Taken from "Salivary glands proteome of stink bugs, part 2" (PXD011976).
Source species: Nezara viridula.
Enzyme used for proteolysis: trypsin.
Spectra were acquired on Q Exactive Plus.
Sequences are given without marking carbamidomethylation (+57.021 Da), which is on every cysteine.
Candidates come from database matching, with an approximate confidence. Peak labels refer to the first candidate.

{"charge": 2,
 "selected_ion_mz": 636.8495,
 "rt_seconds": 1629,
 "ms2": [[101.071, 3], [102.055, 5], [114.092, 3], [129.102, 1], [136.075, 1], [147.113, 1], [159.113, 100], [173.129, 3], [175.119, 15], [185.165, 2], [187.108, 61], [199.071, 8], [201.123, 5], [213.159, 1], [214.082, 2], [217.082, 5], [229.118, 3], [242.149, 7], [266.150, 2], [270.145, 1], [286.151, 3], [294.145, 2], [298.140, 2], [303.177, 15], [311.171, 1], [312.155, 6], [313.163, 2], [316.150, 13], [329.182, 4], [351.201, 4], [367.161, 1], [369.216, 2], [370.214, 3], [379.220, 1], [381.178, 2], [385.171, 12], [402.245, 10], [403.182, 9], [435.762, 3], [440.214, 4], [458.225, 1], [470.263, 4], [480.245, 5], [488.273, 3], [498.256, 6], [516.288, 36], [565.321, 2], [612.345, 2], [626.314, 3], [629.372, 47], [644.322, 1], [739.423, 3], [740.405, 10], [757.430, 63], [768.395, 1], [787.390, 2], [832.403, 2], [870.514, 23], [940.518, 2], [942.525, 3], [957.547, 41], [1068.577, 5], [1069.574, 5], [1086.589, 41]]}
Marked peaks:
101.071 → imm. Q
102.055 → imm. E
159.113 → a2
173.129 → internal SL-CO
175.119 → y1
187.108 → b2
199.071 → internal ES-H2O
201.123 → internal SL
217.082 → internal ES
229.118 → internal VE
242.149 → internal LQ
286.151 → y2-NH3
298.140 → b3-H2O
303.177 → y2
311.171 → internal SLQ-H2O
316.150 → b3
329.182 → internal SLQ
379.220 → y6++
385.171 → b4-H2O
402.245 → y3
403.182 → b4
435.762 → y7++
458.225 → internal ESLQ
498.256 → b5-H2O
516.288 → y4
612.345 → y5-NH3
626.314 → b6-H2O
629.372 → y5
644.322 → b6
740.405 → y6-NH3
757.430 → y6
870.514 → y7
940.518 → y8-NH3
957.547 → y8
1068.577 → y9-H2O
1069.574 → y9-H2O M+1
1086.589 → y9
Leading candidate: SVESLQLNVQR (99%)
Molecular formula: C53H93N17O19; Calculated mass: 1271.6834 Da; Error: +0.9 ppm; Backbone bonds with an ion: 9 of 10; Species: Nezara viridula